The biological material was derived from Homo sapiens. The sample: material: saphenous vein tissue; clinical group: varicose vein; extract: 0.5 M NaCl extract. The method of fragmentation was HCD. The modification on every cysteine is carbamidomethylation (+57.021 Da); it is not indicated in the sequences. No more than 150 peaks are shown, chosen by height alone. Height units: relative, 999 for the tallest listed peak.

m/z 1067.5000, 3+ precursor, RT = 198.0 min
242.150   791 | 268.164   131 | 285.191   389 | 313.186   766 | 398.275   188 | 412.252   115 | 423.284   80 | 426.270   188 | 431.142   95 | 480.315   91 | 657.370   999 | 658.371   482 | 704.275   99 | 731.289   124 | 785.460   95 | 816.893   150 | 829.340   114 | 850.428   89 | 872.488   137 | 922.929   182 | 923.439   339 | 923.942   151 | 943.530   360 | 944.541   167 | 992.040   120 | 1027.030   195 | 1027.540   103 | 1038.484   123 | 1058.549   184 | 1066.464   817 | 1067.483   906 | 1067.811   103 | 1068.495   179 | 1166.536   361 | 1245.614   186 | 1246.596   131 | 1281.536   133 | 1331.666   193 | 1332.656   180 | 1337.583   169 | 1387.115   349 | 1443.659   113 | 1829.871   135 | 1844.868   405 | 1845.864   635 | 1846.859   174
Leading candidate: (+42.01)-LGALVDSCAPGLCPDWDSWDASKPVTNAR, probability 90%
Modifications: acetylation on the N-terminus
Precursor error: +2.5 ppm
Bonds covered: 8 of 28
Protein match: Filamin-A (FLNA, P21333)
Protein's organism: Homo sapiens
Precursor neutral mass: 3199.478 Da
Order taken from the database: L1-C13, P14-D15, W16-D17, S18-W19, P24-R29
Peak identities:
  242.150 GAL internal
  268.164 PGL internal
  313.186 SKP internal
  412.252 SKPV internal
  426.270 KPVT internal
  657.370 y6
  658.371 y6 13C
  785.460 y7
  816.893 y14++
  872.488 y8
  922.929 y16++
  923.439 y16++ 13C
  923.942 y16++ 13C2
  943.530 y9
  944.541 y9 13C
  1058.549 y10
  1331.666 y12
  1844.868 y16
  1845.864 y16 13C
  1846.859 y16 13C2